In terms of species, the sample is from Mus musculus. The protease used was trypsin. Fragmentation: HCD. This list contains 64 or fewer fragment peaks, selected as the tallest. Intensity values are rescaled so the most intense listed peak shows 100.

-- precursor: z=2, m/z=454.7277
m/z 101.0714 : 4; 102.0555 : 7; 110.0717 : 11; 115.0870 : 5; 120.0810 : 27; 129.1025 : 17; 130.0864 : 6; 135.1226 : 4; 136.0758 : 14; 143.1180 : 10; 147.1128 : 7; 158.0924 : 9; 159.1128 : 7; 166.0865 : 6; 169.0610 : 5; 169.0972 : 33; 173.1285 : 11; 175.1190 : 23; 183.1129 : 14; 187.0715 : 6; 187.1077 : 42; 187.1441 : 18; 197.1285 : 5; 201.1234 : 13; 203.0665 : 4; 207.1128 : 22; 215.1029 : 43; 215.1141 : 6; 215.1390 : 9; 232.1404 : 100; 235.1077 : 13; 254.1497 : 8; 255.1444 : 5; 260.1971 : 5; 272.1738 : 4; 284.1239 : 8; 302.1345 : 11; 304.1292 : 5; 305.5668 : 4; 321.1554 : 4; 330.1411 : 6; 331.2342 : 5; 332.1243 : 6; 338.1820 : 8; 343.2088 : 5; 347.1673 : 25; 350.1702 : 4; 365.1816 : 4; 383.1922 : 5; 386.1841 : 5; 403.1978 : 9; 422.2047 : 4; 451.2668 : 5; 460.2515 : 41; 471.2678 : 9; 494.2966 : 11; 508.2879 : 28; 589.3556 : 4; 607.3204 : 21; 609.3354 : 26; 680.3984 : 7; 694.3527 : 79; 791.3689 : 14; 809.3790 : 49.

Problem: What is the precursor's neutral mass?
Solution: Multiplying (m/z − 1.00728) by 2 gives a neutral mass of 907.441 Da.

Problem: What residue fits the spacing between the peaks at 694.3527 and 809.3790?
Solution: The spacing comes out at 115.0263. That corresponds to aspartate (D), residue mass 115.0269.

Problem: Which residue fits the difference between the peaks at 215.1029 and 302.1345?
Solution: The interval measures 87.0316 and matches serine (S), residue mass 87.0320.

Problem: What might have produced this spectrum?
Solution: VDSFLDGR
Assignment confidence: confident, 99%

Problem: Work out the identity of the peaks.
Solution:
mz,ion
120.0810,Imm-F
158.0924,y1-NH3
175.1190,y1
187.1077,a2
203.0665,internal DS
207.1128,internal SF-CO
215.1029,b2
215.1141,y2-NH3
232.1404,y2
235.1077,internal SF
284.1239,b3-H2O
302.1345,b3
330.1411,y3-NH3
347.1673,y3
460.2515,y4
607.3204,y5
694.3527,y6
791.3689,y7-H2O
809.3790,y7

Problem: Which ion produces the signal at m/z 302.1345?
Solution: The signal at m/z 302.1345 corresponds to b3, namely the first 3 residues (VDS), charge 1+.

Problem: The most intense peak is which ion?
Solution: m/z 232.1404 is labelled y2, which refers to the last 2 residues (GR), charge 1+.

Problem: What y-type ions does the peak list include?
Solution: y1, y2, y3, y4, y5, y6 and y7.

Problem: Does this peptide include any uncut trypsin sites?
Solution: Missed cleavages: none.